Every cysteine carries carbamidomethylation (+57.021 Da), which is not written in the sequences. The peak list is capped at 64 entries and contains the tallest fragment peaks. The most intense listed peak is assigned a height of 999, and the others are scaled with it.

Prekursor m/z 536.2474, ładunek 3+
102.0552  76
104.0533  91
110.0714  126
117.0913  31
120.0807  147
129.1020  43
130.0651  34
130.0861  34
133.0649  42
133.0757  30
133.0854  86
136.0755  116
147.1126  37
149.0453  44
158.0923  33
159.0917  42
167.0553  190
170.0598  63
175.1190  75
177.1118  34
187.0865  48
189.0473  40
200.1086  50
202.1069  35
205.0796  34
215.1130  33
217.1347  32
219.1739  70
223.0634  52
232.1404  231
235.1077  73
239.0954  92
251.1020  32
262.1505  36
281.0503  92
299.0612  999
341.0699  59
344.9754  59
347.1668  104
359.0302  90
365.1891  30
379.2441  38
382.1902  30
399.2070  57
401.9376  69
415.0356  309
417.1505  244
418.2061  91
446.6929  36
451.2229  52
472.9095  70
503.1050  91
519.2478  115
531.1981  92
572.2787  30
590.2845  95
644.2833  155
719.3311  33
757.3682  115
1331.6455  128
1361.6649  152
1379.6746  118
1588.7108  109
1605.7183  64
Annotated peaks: immonium E at 102.0552, immonium M at 104.0533, immonium H at 110.0714, immonium F at 120.0807, y1-NH3 at 158.0923, y1 at 175.1190, y2-NH3 at 215.1130, y2 at 232.1404, a2 at 235.1077, y3 at 347.1668, int MHL at 382.1902, y4 at 418.2061, y5 at 519.2478, b4 at 531.1981, y6-H2O at 572.2787, y6 at 590.2845, b5 at 644.2833, y7 at 719.3311, b6 at 757.3682
Putative IDs: {"DFMHLIMEATADGR": 0.99}
Elemental formula: C68H107N19O22S2; Precursor mass error: -4.7 ppm; Share of listed intensity explained: 29%; Backbone bonds with an ion: 10 of 13; Protein match: Adipocyte plasma membrane-associated protein (apmap, Q803F5); Position in protein: 224-237; Species: Danio rerio; Measured neutral mass: 1605.720 Da

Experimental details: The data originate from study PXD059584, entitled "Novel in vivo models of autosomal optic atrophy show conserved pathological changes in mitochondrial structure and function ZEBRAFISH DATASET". organism=Danio rerio. Sample details: material: larval heads. The enzyme used for digestion was trypsin. Mass spectrometer: Q Exactive. Processing: isotope clusters collapsed and converted to charge 1; other peaks left as measured.